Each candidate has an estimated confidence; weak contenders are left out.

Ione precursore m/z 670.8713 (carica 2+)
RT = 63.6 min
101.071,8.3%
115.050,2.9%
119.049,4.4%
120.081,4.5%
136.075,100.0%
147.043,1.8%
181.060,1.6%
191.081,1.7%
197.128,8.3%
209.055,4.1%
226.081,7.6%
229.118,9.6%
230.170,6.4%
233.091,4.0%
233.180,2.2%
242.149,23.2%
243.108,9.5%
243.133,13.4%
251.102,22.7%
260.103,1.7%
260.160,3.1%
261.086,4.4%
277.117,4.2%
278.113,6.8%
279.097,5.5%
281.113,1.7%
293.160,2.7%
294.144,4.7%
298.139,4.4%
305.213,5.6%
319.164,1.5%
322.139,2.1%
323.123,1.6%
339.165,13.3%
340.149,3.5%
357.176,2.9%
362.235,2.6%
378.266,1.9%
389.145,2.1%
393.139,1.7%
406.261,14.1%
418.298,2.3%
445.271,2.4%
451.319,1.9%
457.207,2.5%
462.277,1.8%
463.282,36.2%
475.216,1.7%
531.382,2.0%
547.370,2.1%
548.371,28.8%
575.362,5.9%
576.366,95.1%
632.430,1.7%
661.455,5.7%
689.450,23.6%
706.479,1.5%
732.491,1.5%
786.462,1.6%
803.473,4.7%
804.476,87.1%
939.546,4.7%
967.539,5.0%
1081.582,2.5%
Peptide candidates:
  [TMTpro]-TGLIDYNQL, 99%
Theoretical neutral mass: 1339.7308 Da
Precursor mass error: -2.1 ppm
Share of listed intensity explained: 80%
Backbone bonds with an ion: 7 of 8
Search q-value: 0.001
Protein's organism: Homo sapiens
Annotated peaks: 260.160 y2 +QL | 406.261 b1 +[TMTpro]-T | 463.282 b2 +G | 576.366 b3 +L | 689.450 b4 +I | 804.476 b5 +D | 967.539 b6 +Y | 1081.582 b7 +N | 242.149 y2-H2O | 243.133 y2-NH3 | 357.176 y3-NH3 | 445.271 b2-H2O | 786.462 b5-H2O | 378.266 a1 | 548.371 a3 | 661.455 a4 | 939.546 a6 | 229.118 internal ID | 243.108 internal NQ | 251.102 internal DY-CO | 278.113 internal YN | 279.097 internal DY | 393.139 internal DYN | 101.071 immonium Q | 136.075 immonium Y | 305.213 cleaved tag

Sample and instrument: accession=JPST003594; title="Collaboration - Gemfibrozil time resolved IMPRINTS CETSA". The specimen is from Homo sapiens. PC3 cells treated with gemfibrozil or DMSO, heat-challenged at several temperatures, soluble proteins digested, TMT16 labelled and pooled per temperature, fractionated offline, analysed on a Q Exactive. The digest was prepared with trypsin. The instrument in this experiment was Q Exactive; ions were fragmented by HCD.